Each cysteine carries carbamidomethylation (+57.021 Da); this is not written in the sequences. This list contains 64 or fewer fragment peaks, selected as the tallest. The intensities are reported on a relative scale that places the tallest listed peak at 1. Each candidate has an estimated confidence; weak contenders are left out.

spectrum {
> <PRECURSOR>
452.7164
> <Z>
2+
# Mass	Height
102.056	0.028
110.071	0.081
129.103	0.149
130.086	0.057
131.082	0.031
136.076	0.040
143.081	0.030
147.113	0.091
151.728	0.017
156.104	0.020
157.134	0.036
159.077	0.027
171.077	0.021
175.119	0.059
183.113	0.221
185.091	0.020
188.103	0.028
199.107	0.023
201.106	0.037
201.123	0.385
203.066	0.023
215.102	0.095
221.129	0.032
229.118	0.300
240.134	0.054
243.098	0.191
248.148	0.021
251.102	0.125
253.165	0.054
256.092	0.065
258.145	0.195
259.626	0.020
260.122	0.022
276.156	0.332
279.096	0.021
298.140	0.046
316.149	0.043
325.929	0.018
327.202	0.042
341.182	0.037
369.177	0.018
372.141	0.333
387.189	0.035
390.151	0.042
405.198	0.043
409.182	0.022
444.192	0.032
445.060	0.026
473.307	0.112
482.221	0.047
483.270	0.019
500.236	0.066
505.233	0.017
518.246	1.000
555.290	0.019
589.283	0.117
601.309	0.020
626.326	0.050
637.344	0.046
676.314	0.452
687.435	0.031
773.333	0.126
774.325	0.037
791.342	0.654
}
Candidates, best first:
* LDASKY[+79.9663]K, probability 70%
* LDSAKY[+79.9663]K, probability 30%
Precursor neutral mass: 903.418 Da
Peak annotations, taking the likeliest candidate: 147.113 is y1 | 390.151 is y2 | 518.246 is y3 | 676.314 is y5 | 791.342 is y6 | 229.118 is b2 | 387.189 is b4 | 258.145 is b5²⁺ | 129.103 is y1-H2O | 130.086 is y1-NH3 | 372.141 is y2-H2O | 500.236 is y3-H2O | 773.333 is y6-H2O | 774.325 is y6-NH3 | 369.177 is b4-H2O | 201.123 is a2 | 444.192 is precursor-NH3²⁺ | 131.082 is internal AS-CO | 159.077 is internal AS | 136.076 is Y immonium

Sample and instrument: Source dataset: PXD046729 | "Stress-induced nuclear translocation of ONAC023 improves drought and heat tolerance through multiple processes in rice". The sample analysed here came from Oryza sativa. Recorded for this sample: strain: Zhonghua 11 (japonica); material: seedlings; extract: anti-FLAG immunoprecipitation, in-gel trypsin digest. The measurements were made on LTQ Orbitrap Velos.